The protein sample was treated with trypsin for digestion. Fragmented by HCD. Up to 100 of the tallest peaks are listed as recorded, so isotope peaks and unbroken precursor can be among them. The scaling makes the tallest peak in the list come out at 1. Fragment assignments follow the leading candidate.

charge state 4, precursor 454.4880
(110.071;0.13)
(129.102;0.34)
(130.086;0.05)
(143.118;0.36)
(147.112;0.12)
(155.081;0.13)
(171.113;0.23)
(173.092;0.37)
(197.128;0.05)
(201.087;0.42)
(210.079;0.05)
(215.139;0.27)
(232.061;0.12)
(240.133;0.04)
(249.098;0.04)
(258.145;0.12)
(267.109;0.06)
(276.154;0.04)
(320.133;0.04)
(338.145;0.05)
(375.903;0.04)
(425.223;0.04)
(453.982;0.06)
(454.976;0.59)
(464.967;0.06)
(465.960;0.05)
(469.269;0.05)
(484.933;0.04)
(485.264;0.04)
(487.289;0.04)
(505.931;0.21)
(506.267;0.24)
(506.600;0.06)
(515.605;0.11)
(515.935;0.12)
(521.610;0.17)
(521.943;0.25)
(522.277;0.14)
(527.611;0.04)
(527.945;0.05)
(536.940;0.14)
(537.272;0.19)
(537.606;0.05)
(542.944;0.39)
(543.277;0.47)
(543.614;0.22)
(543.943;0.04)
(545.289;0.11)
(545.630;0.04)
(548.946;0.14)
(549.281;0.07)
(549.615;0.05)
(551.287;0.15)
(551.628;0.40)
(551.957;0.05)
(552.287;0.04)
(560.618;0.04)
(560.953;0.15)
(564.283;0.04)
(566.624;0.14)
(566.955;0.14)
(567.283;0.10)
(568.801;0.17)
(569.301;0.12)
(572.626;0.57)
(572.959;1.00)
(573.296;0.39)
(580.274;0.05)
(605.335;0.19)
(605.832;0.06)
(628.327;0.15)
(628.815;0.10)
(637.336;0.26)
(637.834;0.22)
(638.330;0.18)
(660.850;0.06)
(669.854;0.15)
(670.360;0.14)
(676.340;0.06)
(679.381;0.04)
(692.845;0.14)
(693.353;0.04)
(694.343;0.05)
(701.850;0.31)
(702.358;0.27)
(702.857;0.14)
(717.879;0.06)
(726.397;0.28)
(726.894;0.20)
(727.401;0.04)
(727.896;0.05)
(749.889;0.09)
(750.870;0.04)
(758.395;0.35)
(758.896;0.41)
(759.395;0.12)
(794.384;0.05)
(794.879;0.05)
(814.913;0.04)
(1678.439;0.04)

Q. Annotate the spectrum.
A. 572.959 -> y14+++ 13C | 572.626 -> y14+++ | 758.896 -> y12++ 13C | 573.296 -> y14+++ 13C2 | 143.118 -> a2 | 758.395 -> y12++ | 129.102 -> y1-H2O | 701.850 -> y11++ | 726.397 -> y12-CH4SO++ | 702.358 -> y11++ 13C | 637.336 -> y10++ | 506.267 -> y12+++ 13C | 171.113 -> b2 | 637.834 -> y10++ 13C | 505.931 -> y12+++ | 726.894 -> y12-CH4SO++ 13C | 605.335 -> y10-CH4SO++ | 638.330 -> y10++ 13C2 | 568.801 -> y9++ | 669.854 -> y11-CH4SO++ | 628.327 -> y10-H2O++ | 551.287 -> y4 | 702.857 -> y11++ 13C2 | 548.946 -> y13+++ | 692.845 -> y11-H2O++ | 670.360 -> y11-CH4SO++ 13C | 110.071 -> imm(H) | 258.145 -> y2-H2O | 147.112 -> y1 | 569.301 -> y9++ 13C | 759.395 -> y12++ 13C2 | 628.815 -> y10-NH3++ | 749.889 -> y12-NH3++ | 549.281 -> y13+++ 13C | 506.600 -> y12+++ 13C2 | 605.832 -> y10-CH4SO++ 13C | 338.145 -> int EHA | 130.086 -> y1-NH3 | 727.896 -> y12-CH4SO++ 13C3 | 549.615 -> y13+++ 13C2 | 693.353 -> y11-H2O++ 13C | 552.287 -> y4 13C | 679.381 -> y5 | 487.289 -> y4-CH4SO | 276.154 -> y2 | 425.223 -> y10+++ | 727.401 -> y12-CH4SO++ 13C2 | 320.133 -> int EHA-H2O

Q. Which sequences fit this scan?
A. VAEIEHAEKEKM(ox)KEK (99%)

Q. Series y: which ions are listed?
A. y1, y2, y4, y5, y9, y10, y11, y12, y13 and y14.

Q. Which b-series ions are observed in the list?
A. b2.

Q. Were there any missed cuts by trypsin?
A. Yes, 3: after K9, K11 and K13.